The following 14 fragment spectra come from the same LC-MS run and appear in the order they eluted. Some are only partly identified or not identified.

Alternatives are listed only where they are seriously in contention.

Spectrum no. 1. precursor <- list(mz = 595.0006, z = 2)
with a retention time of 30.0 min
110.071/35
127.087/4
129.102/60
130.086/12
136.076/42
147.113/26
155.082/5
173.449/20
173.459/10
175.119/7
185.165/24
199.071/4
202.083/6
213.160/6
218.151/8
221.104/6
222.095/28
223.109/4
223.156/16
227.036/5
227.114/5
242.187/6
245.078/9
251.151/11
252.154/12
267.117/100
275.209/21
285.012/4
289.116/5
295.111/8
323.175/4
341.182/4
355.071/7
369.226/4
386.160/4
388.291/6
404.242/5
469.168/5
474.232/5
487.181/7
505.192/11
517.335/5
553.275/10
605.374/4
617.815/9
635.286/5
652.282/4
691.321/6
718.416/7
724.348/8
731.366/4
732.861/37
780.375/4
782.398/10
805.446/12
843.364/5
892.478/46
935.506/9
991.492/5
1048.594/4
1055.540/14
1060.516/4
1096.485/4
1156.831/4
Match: no reliable match

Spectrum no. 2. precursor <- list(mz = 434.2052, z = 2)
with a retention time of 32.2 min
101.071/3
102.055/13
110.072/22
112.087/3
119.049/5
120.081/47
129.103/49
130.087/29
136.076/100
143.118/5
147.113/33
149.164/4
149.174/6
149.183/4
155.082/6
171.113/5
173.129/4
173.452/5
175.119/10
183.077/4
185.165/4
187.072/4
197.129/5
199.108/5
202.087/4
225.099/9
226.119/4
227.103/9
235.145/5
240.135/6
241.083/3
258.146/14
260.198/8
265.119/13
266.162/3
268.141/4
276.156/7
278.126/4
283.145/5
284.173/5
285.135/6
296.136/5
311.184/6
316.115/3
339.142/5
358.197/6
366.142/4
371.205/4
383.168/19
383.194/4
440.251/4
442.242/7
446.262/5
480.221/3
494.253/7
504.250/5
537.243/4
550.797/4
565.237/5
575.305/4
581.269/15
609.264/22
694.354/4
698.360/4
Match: YEEAVEK
Estimated probability: 0.30
Other contenders: YEEGIEK (0.25); something else (0.45)
More than one peptide fits the precursor and some of the fragments.
Peak labels for the leading candidate:
101.071/3 = none
102.055/13 = imm. E
110.072/22 = none
112.087/3 = none
119.049/5 = none
120.081/47 = none
129.103/49 = y1-H2O
130.087/29 = y1-NH3
136.076/100 = imm. Y
143.118/5 = none
147.113/33 = y1
149.164/4 = none
149.174/6 = none
149.183/4 = none
155.082/6 = none
171.113/5 = none
173.129/4 = none
173.452/5 = none
175.119/10 = none
183.077/4 = none
185.165/4 = none
187.072/4 = none
197.129/5 = none
199.108/5 = none
202.087/4 = none
225.099/9 = none
226.119/4 = none
227.103/9 = none
235.145/5 = none
240.135/6 = none
241.083/3 = none
258.146/14 = y2-H2O
260.198/8 = none
265.119/13 = a2
266.162/3 = none
268.141/4 = none
276.156/7 = y2
278.126/4 = none
283.145/5 = none
284.173/5 = none
285.135/6 = none
296.136/5 = none
311.184/6 = none
316.115/3 = none
339.142/5 = none
358.197/6 = y3-NH3
366.142/4 = none
371.205/4 = none
383.168/19 = none
383.194/4 = none
440.251/4 = none
442.242/7 = none
446.262/5 = y4
480.221/3 = none
494.253/7 = none
504.250/5 = none
537.243/4 = none
550.797/4 = none
565.237/5 = none
575.305/4 = y5
581.269/15 = none
609.264/22 = none
694.354/4 = none
698.360/4 = none

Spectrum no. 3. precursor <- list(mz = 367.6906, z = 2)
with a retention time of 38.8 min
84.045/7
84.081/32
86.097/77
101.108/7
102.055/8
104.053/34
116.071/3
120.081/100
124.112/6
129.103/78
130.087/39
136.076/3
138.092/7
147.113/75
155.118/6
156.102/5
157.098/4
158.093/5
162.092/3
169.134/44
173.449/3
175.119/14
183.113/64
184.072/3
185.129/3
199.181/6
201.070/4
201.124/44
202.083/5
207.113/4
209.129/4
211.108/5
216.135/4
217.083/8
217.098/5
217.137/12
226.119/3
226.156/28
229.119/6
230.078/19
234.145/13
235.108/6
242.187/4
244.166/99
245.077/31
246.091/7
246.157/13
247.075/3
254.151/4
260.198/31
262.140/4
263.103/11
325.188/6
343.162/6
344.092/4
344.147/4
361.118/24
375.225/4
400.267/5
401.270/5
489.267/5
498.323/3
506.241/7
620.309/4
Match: no peptide assigned

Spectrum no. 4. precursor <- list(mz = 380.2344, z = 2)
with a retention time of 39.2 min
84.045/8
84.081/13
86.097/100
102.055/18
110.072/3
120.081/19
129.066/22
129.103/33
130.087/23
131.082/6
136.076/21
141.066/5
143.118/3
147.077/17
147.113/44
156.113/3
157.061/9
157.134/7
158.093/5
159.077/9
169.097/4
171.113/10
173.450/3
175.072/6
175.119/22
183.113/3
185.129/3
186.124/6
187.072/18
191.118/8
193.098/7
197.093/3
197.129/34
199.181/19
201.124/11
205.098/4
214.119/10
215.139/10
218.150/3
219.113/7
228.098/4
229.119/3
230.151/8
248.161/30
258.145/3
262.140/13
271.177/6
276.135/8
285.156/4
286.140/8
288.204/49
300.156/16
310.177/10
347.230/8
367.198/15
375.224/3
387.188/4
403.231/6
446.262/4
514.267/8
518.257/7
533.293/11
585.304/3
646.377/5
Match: ILGEVTK
Estimated probability: 0.80
Other contenders: something else (0.20)
Peak labels:
84.045/8 = imm. E-H2O
84.081/13 = imm. K-NH3
86.097/100 = imm. L/I
102.055/18 = imm. E
110.072/3 = none
120.081/19 = none
129.066/22 = none
129.103/33 = y1-H2O
130.087/23 = y1-NH3
131.082/6 = none
136.076/21 = none
141.066/5 = none
143.118/3 = none
147.077/17 = none
147.113/44 = y1
156.113/3 = none
157.061/9 = none
157.134/7 = none
158.093/5 = none
159.077/9 = none
169.097/4 = none
171.113/10 = none
173.450/3 = none
175.072/6 = none
175.119/22 = none
183.113/3 = none
185.129/3 = none
186.124/6 = none
187.072/18 = none
191.118/8 = none
193.098/7 = none
197.093/3 = none
197.129/34 = none
199.181/19 = a2
201.124/11 = none
205.098/4 = none
214.119/10 = none
215.139/10 = none
218.150/3 = none
219.113/7 = none
228.098/4 = none
229.119/3 = none
230.151/8 = y2-H2O
248.161/30 = y2
258.145/3 = y5-H2O²⁺
262.140/13 = none
271.177/6 = none
276.135/8 = none
285.156/4 = none
286.140/8 = internal-GEV
288.204/49 = none
300.156/16 = internal-LGE
310.177/10 = none
347.230/8 = y3
367.198/15 = none
375.224/3 = none
387.188/4 = internal-GEVT
403.231/6 = none
446.262/4 = none
514.267/8 = none
518.257/7 = none
533.293/11 = y5
585.304/3 = none
646.377/5 = y6

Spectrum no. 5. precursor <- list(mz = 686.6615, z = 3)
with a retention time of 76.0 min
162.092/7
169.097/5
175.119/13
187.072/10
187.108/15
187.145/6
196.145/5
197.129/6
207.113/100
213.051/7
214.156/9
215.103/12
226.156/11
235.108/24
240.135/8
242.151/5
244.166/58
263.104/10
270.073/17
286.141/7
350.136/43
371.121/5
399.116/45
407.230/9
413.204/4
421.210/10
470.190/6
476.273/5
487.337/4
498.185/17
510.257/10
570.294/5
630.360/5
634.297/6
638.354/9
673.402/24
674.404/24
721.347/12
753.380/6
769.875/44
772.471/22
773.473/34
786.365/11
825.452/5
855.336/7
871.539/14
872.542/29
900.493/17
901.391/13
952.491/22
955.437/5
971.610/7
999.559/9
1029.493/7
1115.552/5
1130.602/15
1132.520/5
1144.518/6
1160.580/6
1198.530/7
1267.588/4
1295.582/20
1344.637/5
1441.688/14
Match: unidentified

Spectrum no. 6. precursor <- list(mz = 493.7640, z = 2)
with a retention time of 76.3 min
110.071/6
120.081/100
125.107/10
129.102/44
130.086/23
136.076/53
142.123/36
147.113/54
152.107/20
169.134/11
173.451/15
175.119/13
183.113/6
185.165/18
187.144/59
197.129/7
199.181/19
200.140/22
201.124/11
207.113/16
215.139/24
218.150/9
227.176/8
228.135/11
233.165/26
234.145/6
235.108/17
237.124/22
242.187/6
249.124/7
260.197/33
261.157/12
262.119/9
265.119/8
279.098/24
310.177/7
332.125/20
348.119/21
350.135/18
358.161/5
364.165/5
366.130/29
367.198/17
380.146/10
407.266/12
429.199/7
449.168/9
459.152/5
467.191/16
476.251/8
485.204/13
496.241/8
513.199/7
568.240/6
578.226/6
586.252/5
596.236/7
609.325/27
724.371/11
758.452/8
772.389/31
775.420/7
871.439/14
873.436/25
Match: LTYDSFIK
Estimated probability: 0.95
Peak labels:
110.071/6 = none
120.081/100 = imm. F
125.107/10 = none
129.102/44 = y1-H2O
130.086/23 = y1-NH3
136.076/53 = imm. Y
142.123/36 = none
147.113/54 = y1
152.107/20 = none
169.134/11 = none
173.451/15 = none
175.119/13 = none
183.113/6 = none
185.165/18 = none
187.144/59 = a2
197.129/7 = b2-H2O
199.181/19 = none
200.140/22 = none
201.124/11 = none
207.113/16 = none
215.139/24 = b2
218.150/9 = none
227.176/8 = none
228.135/11 = none
233.165/26 = none
234.145/6 = none
235.108/17 = none
237.124/22 = none
242.187/6 = y2-H2O
249.124/7 = none
260.197/33 = y2
261.157/12 = none
262.119/9 = none
265.119/8 = none
279.098/24 = none
310.177/7 = none
332.125/20 = internal-DSF-H2O
348.119/21 = internal-YDS-H2O
350.135/18 = internal-DSF
358.161/5 = none
364.165/5 = none
366.130/29 = internal-YDS
367.198/17 = none
380.146/10 = internal-TYD
407.266/12 = y3
429.199/7 = none
449.168/9 = none
459.152/5 = none
467.191/16 = none
476.251/8 = none
485.204/13 = none
496.241/8 = none
513.199/7 = internal-YDSF
568.240/6 = none
578.226/6 = none
586.252/5 = none
596.236/7 = none
609.325/27 = y5
724.371/11 = none
758.452/8 = none
772.389/31 = y6
775.420/7 = none
871.439/14 = none
873.436/25 = y7

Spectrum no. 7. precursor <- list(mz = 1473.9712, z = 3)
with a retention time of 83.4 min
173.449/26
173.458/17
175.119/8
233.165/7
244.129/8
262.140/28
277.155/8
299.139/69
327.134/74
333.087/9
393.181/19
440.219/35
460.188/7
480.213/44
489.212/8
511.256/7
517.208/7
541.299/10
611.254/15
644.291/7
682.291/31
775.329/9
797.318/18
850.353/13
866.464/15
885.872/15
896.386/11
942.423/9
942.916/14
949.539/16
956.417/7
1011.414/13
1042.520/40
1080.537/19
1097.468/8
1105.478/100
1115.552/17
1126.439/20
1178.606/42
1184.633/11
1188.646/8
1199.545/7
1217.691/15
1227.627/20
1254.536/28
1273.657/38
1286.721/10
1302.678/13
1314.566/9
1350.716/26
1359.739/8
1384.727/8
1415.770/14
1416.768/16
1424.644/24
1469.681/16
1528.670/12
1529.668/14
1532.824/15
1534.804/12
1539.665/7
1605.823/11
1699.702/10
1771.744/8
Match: unidentified

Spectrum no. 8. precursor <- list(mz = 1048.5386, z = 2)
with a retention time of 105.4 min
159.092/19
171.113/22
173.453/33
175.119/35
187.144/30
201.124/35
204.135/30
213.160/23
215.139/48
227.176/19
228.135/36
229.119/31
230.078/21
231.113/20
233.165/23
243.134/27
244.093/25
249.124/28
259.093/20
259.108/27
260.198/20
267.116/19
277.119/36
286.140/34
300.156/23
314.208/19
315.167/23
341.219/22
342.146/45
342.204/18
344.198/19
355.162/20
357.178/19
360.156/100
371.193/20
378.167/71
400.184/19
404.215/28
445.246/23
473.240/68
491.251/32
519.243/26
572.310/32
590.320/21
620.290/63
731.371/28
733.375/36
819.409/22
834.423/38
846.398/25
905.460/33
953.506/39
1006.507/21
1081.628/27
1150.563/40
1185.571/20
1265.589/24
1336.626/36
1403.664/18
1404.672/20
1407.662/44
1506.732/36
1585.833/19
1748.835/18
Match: unknown
Seems to contain ions of: EFTLVVAADGSTATLTDAEGK, 2+, precursor 1048.52. Ions: 204.135 y2, 277.119 b2, 378.167 b3, 404.215 y4, 491.251 b4, 519.243 y5, 590.320 b5, 620.290 y6, 733.375 y7, 834.423 y8, 905.460 y9, 1006.507 y10, 1150.563 y12, 1265.589 y13, 1336.626 y14, 1407.662 y15, 1506.732 y16

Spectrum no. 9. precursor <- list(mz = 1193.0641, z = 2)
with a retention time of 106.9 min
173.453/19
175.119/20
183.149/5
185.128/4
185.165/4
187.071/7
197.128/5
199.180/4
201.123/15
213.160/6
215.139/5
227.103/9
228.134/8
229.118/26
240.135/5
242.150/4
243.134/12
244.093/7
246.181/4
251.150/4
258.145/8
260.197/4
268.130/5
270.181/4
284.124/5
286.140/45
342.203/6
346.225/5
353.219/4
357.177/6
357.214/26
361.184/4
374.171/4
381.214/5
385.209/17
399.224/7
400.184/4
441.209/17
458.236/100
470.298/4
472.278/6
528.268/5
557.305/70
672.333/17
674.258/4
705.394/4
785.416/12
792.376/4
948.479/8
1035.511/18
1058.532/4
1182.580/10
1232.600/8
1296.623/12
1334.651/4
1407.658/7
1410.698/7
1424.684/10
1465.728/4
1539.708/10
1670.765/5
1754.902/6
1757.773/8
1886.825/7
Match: not identified

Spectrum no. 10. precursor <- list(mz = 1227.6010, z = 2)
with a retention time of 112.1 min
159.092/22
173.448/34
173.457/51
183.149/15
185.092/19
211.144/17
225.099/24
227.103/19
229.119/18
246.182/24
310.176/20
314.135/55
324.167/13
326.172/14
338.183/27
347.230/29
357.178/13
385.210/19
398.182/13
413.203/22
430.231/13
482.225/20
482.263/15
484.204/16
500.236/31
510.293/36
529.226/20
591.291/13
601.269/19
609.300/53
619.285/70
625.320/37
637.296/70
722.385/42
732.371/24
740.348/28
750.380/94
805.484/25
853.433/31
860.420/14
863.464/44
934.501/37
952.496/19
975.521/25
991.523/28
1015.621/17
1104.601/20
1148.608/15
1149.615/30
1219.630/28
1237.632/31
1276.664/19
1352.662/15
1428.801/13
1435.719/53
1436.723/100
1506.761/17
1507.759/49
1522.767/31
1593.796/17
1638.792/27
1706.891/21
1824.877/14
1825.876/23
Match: not identified

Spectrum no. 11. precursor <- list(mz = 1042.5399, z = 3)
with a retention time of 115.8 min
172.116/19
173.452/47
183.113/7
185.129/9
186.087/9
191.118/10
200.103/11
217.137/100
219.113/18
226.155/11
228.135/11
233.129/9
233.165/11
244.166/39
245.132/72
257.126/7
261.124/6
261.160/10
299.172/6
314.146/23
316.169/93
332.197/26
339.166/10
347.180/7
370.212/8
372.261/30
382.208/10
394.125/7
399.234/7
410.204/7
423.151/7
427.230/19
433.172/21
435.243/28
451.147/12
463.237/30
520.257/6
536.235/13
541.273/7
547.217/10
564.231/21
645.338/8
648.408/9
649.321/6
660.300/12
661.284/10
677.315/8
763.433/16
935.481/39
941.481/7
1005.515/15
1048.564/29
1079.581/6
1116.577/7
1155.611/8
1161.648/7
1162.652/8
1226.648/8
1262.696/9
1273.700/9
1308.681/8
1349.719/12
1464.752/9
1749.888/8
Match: not identified
Seems to contain ions of: MIAFIGGAQINPYGDLNSTIIGDDYIKPK, 3+, precursor 1042.21. Ions: 244.166 y2, 245.132 b2, 316.169 b3, 372.261 y3, 463.237 b4, 648.408 y5, 763.433 y6, 935.481 y8, 1048.564 y9, 1161.648 y10, 1262.696 y11

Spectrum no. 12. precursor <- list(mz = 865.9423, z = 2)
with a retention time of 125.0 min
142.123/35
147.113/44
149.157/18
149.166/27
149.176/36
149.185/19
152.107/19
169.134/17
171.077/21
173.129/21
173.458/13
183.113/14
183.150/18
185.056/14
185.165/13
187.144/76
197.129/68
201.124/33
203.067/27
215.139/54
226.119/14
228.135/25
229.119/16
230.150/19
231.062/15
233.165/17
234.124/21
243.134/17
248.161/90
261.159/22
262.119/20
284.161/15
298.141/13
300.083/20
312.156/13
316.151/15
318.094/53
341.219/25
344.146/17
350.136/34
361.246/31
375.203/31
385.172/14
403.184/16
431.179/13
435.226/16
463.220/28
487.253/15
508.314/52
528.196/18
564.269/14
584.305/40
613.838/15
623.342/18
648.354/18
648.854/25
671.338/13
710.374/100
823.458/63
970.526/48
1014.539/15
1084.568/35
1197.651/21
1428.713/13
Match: no confident match

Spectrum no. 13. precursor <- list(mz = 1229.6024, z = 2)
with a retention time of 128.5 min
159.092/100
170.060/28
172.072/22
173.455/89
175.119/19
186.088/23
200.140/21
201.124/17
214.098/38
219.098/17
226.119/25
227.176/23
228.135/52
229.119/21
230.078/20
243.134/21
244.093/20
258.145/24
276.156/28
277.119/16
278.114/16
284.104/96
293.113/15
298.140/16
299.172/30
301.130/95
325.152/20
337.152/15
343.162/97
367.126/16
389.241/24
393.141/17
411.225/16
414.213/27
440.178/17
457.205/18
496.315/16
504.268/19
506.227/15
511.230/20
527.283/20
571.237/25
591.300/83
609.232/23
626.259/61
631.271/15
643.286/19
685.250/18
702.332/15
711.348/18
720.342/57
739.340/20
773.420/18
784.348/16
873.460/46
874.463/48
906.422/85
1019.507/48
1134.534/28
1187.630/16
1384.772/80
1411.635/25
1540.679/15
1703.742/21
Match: unidentified
Seems to contain ions of: WNLNDIYENYDIWESDLEK, 2+, precursor 1230.06. Ions: 276.156 y2, 301.130 b2, 389.241 y3, 414.213 b3, 504.268 y4, 591.300 y5, 643.286 b5, 720.342 y6, 906.422 y7, 1019.507 y8, 1134.534 y9, 1411.635 y11, 1540.679 y12, 1703.742 y13

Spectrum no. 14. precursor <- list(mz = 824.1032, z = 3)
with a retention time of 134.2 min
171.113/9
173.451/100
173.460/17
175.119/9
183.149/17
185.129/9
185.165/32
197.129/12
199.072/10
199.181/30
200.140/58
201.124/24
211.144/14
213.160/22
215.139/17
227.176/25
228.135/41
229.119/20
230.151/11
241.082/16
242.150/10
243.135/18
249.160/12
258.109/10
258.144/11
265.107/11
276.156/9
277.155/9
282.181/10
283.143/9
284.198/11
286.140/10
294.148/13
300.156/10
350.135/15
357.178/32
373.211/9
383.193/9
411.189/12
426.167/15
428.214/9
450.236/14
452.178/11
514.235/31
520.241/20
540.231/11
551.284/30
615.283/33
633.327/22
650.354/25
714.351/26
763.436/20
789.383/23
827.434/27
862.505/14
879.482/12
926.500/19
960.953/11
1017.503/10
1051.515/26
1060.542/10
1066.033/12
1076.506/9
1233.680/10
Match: NIEYLLQEGIEEIVIVTGYM[Oxidation]K
Estimated probability: 0.90
Peak labels:
171.113/9 = none
173.451/100 = none
173.460/17 = none
175.119/9 = none
183.149/17 = none
185.129/9 = none
185.165/32 = none
197.129/12 = none
199.072/10 = none
199.181/30 = none
200.140/58 = a2
201.124/24 = none
211.144/14 = none
213.160/22 = none
215.139/17 = none
227.176/25 = none
228.135/41 = b2
229.119/20 = none
230.151/11 = y2-CH4SO
241.082/16 = none
242.150/10 = none
243.135/18 = none
249.160/12 = none
258.109/10 = none
258.144/11 = internal-VTG
265.107/11 = none
276.156/9 = none
277.155/9 = none
282.181/10 = none
283.143/9 = none
284.198/11 = none
286.140/10 = none
294.148/13 = y2
300.156/10 = internal-EGI
350.135/15 = none
357.178/32 = b3
373.211/9 = none
383.193/9 = none
411.189/12 = none
426.167/15 = none
428.214/9 = internal-LQEG
450.236/14 = y4-CH4SO
452.178/11 = none
514.235/31 = y4
520.241/20 = b4
540.231/11 = none
551.284/30 = y5-CH4SO
615.283/33 = y5
633.327/22 = b5
650.354/25 = y6-CH4SO
714.351/26 = y6
763.436/20 = y7-CH4SO
789.383/23 = none
827.434/27 = y7
862.505/14 = y8-CH4SO
879.482/12 = none
926.500/19 = y8
960.953/11 = none
1017.503/10 = none
1051.515/26 = none
1060.542/10 = b9
1066.033/12 = none
1076.506/9 = none
1233.680/10 = y11-CH4SO

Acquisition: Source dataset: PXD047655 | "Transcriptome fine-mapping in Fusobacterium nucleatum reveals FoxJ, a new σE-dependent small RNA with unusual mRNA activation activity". The sample was taken from Fusobacterium nucleatum subsp. nucleatum ATCC 23726. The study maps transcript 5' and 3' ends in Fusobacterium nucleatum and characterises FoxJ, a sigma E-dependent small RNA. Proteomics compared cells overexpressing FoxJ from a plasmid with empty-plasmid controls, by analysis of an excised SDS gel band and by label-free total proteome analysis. Conditions of this sample: strain: ATCC 23726; material: cells; genome: NZ_CP028109.1. Peptides were generated by digestion with trypsin. Instrument: Orbitrap Fusion, HCD.